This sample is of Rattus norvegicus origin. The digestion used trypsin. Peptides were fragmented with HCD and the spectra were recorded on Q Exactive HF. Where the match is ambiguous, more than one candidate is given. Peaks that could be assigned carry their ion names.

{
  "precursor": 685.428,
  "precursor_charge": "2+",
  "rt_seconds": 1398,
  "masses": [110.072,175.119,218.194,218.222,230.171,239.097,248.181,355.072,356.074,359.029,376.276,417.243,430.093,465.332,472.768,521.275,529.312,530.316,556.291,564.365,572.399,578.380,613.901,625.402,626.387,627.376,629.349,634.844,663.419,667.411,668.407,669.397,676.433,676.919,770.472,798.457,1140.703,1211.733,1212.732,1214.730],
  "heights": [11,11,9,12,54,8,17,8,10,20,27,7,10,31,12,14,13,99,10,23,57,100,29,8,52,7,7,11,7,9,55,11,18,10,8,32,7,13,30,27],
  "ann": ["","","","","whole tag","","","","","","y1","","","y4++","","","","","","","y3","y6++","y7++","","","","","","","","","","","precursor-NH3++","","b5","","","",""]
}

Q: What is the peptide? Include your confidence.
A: (+42.01)-TAPEK(+229.16)PVK(+229.16)
Confidence: high, 99%
Next best: none in contention

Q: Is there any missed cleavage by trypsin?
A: No, none.

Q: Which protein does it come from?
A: Sp3 transcription factor (Sp3, A0A8I6A0B6), residues 2 to 9.

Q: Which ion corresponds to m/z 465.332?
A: It is y4++ at m/z 465.332: the last 4 residues (KPVK), charge 2+.

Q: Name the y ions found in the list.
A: y1, y3, y4, y6 and y7.